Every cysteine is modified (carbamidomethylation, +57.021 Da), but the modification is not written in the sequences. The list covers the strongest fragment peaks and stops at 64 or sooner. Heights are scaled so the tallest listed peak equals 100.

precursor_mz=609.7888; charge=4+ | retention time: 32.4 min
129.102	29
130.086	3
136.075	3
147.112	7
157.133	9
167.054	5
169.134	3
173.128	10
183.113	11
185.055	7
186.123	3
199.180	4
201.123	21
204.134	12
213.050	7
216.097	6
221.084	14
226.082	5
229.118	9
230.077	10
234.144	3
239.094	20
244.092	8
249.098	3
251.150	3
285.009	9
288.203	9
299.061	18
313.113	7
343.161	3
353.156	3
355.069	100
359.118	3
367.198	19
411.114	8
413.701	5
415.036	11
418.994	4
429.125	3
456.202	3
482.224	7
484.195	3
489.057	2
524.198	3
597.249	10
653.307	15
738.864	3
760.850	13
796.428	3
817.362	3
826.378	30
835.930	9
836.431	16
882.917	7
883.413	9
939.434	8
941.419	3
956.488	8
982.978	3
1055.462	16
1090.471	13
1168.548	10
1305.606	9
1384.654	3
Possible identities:
  LDNESLIMSQHLNDTKDDYGK [secure, 99%]
Monoisotopic mass: 2435.1275 Da
Error: -0.6 ppm
Explained intensity: 36%
Bond coverage: 15 of 20
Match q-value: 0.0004
Measured neutral mass: 2435.126 Da
Order taken from the database: L1-D2, S5-L6, I7-M8, S9-Q10, T15-K16
Annotated peaks:
129.102	29 (y1-18)
130.086	3 (y1-17)
136.075	3 (imm Y)
147.112	7 (y1)
157.133	9 (?)
167.054	5 (?)
169.134	3 (?)
173.128	10 (?)
183.113	11 (?)
185.055	7 (?)
186.123	3 (y2-18)
199.180	4 (?)
201.123	21 (a2)
204.134	12 (y2)
213.050	7 (?)
216.097	6 (?)
221.084	14 (?)
226.082	5 (?)
229.118	9 (b2)
230.077	10 (?)
234.144	3 (?)
239.094	20 (?)
244.092	8 (?)
249.098	3 (?)
251.150	3 (?)
285.009	9 (?)
288.203	9 (?)
299.061	18 (?)
313.113	7 (?)
343.161	3 (b3)
353.156	3 (internal SQH)
355.069	100 (?)
359.118	3 (internal DNE)
367.198	19 (y3)
411.114	8 (?)
413.701	5 (y7^2)
415.036	11 (?)
418.994	4 (?)
429.125	3 (?)
456.202	3 (?)
482.224	7 (y4)
484.195	3 (internal MSQH)
489.057	2 (?)
524.198	3 (?)
597.249	10 (y5)
653.307	15 (y11^2)
738.864	3 (?)
760.850	13 (y13^2)
796.428	3 (?)
817.362	3 (y14-18^2)
826.378	30 (?)
835.930	9 (?)
836.431	16 (?)
882.917	7 (y15^2)
883.413	9 (y15^2 M+1)
939.434	8 (?)
941.419	3 (y8)
956.488	8 (?)
982.978	3 (y17^2)
1055.462	16 (y9)
1090.471	13 (?)
1168.548	10 (y10)
1305.606	9 (y11)
1384.654	3 (?)

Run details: Proteolytic enzyme: trypsin. Instrument: Orbitrap Fusion.